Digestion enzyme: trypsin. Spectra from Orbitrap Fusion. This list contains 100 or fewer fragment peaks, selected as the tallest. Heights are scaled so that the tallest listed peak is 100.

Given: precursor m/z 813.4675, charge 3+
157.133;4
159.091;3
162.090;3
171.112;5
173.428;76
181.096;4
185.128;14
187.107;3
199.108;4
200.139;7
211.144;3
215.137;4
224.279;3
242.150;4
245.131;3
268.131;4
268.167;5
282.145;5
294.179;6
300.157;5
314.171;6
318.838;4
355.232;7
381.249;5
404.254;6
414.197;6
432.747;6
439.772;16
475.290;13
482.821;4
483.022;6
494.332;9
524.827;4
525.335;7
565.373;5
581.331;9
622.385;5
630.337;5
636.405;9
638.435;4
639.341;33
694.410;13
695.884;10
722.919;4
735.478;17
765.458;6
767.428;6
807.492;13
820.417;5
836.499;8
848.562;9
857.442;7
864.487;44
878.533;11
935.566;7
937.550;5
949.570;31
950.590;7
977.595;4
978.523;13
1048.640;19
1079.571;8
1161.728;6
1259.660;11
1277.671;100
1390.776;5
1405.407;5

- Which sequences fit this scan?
  1. IAEPIGLIAAVIPTTNPTSTAIFK - 99%

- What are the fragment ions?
  1277.671 y12; 864.487 y8; 639.341 y12(2+); 949.570 b10; 1048.640 b11; 185.128 b2; 978.523 y9; 807.492 b8; 694.410 b7; 878.533 b9; 1259.660 y12-H2O; 695.884 y13(2+); 581.331 b6; 494.332 internal PIGLI; 1079.571 y10; 355.232 internal GLIA; 767.428 y7; 1161.728 b12; 432.747 y8(2+); 414.197 internal PTTN; 314.171 b3; 294.179 y2; 171.112 internal IG; 381.249 internal PIGL; 1390.776 y13; 565.373 internal PIGLIA; 630.337 y12-H2O(2+); 282.145 internal PTT-H2O; 268.167 internal PIG; 300.157 internal PTT; 242.150 internal AAV; 199.108 internal PT; 181.096 internal PT-H2O; 157.133 a2; 211.144 internal PI